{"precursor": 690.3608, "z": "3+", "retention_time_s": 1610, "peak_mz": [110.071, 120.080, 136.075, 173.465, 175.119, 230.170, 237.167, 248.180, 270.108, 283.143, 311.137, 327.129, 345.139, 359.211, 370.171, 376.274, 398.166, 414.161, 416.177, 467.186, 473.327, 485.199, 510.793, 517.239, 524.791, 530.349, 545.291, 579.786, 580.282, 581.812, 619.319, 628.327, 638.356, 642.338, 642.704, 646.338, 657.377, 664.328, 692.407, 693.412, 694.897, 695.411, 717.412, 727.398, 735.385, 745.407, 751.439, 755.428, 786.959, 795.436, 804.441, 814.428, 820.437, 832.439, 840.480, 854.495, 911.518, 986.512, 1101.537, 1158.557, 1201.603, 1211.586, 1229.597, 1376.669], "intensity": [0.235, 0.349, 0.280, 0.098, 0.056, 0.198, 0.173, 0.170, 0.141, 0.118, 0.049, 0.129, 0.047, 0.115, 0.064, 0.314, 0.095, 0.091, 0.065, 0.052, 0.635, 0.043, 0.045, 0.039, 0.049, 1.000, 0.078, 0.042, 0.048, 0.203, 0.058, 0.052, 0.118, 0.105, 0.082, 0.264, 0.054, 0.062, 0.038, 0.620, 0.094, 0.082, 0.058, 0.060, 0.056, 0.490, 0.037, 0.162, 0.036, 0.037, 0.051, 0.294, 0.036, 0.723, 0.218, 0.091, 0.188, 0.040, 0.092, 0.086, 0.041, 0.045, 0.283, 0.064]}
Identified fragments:
ion	m/z
imm. F	120.080
imm. Y	136.075
whole tag	230.170
y_2^2	237.167
internal PGD	270.108
internal FY-CO	283.143
internal FY	311.137
internal PGDG	327.129
b_1	359.211
y_1	376.274
internal PGDGA	398.166
y_2	473.327
y_3	530.349
b_2	545.291
y_10^2	619.319
b_3-H2O	628.327
b_3	646.338
y_4	693.412
a_4	717.412
b_4-H2O	727.398
b_4	745.407
a_5	804.441
b_5-H2O	814.428
b_5	832.439
y_5	840.480
y_6	911.518
b_7	986.512
b_8	1101.537
b_9	1158.557
a_10	1201.603
b_10-H2O	1211.586
b_10	1229.597
b_11	1376.669
Proposed peptide: [+229.1629]-EWTVSPGDGAFYGPK[+229.1629], 99%
Chemical formula: C91[13C]8H143N19[15N]2O27; Calculated monoisotopic mass: 2068.0671 Da; Mass error: -3.2 ppm; Backbone bonds with an ion: 13 of 14; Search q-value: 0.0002; Observed mass: 2068.061 Da; Order taken from the database: P6-G7

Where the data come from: Species sampled: Thermochaetoides thermophila. Sample conditions: strain: CGMCC 3.17990; material: mycelium; medium: CCM medium; time: 3 days growth; temperature: 30, 50 and 55 °C mixed in one TMT set; fraction: 3. Peptides were generated by digestion with trypsin. Which instrument and fragmentation? Q Exactive Plus and HCD.